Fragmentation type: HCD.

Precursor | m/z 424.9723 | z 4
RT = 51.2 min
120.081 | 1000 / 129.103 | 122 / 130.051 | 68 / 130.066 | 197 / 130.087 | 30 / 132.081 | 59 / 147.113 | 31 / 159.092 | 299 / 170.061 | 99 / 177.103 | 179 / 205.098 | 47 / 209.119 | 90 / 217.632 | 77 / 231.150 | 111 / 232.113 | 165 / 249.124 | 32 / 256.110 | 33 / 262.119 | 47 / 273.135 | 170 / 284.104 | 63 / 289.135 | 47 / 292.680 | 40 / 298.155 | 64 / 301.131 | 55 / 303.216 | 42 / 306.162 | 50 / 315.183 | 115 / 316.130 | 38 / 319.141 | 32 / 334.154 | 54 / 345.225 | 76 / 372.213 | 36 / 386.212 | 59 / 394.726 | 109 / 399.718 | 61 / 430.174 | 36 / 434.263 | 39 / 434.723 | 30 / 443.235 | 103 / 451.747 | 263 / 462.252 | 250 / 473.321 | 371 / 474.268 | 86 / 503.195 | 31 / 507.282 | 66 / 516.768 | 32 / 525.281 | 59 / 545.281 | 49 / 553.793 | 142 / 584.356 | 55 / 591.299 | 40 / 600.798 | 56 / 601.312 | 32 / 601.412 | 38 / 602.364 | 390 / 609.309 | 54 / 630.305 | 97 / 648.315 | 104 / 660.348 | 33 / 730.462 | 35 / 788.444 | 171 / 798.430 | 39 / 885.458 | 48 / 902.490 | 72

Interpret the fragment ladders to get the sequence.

The neutral mass calculated from the precursor m/z 424.9723 and charge 4+ is 1695.860 Da.

y series, reading in from the C-terminus, initial value water plus a proton (19.018):
y1 147.113: +128.095 = K
y2 303.216: +156.103 = R
y4 473.321: +170.105 = a gap that may be A + V, or G + L/I (this step gives no order)
y5 602.364: +129.043 = E
y6 788.444: +186.080 = W
y7 902.490: +114.046 = N
Interval from the last y ion to the full peptide (MH+): 794.38 = a gap, left open

From the N-terminus, the b series, with one proton (1.007) as its origin:
b2 315.183: +314.176 = a gap that may be K + W (this step gives no order)
b3 462.252: +147.069 = F
b4 591.299: +129.047 = E
b5 648.315: +57.016 = G

From b 648.315, y 902.490 and the neutral mass: 147.07 = F

What the steps support is (314.176 Da)FEGFNWE(170.105 Da)RK; they leave the rest open.

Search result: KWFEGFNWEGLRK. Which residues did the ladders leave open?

KW accounts for the 314.176 gap (calc. 314.174).
GL accounts for the 170.105 gap (calc. 170.106).
The peptide's calculated mass is 1695.852 Da.

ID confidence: 0.99
Explained peaks: immonium F (120.081), y(1)-H2O (129.103), y(1)-NH3 (130.087), y(1) (147.113), immonium W (159.092), int GF-CO (177.103), int GF (205.098), int FN (262.119), int NW-CO (273.135), y(5)-H2O++ (292.680), b(2)-NH3 (298.155), int NW (301.131), y(2) (303.216), int WF-CO (306.162), b(2) (315.183), int WE (316.130), int GFN (319.141), int WF (334.154), y(6)-NH3++ (386.212), y(6)++ (394.726), int NWE (430.174), y(7)-NH3++ (443.235), y(7)++ (451.747), b(3) (462.252), y(4) (473.321), y(8)-NH3++ (516.768), y(8)++ (525.281), y(9)-NH3++ (545.281), y(9)++ (553.793), y(5)-H2O (584.356), b(4) (591.299), y(5) (602.364), y(10)-H2O++ (609.309), b(5)-H2O (630.305), b(5) (648.315), y(6) (788.444), y(7)-NH3 (885.458), y(7) (902.490)